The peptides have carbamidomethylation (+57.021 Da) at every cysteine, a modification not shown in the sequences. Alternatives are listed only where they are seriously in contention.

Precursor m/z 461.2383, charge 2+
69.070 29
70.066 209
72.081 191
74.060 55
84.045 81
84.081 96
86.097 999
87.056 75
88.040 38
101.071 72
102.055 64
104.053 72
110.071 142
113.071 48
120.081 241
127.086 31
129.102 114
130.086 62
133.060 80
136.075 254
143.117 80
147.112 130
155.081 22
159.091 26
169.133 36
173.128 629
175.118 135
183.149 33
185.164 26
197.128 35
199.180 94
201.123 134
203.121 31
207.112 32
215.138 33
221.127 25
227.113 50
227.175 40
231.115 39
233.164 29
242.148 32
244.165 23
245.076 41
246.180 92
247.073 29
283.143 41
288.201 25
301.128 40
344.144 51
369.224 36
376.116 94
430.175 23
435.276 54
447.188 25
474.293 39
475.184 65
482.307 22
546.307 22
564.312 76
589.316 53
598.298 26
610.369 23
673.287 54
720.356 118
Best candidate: EDIEFIR (95%)
Modified residues: none
Theoretical neutral mass: 920.4603 Da
Intensity explained: 30%
Cleavages seen: 4 of 6
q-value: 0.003
Stretches of unproven order: E1-D2, E4-F5
Matched peaks:
86.097 immonium L/I
120.081 immonium F
175.118 y1
84.045 immonium E-H2O
564.312 y4
102.055 a1
245.076 b2
88.040 immonium D
288.201 y2
546.307 y4-H2O

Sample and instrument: Sample organism: Mus musculus. Sample conditions: genotype: wild type. The sample was digested using trypsin. Acquisition: HCD on Q Exactive Plus.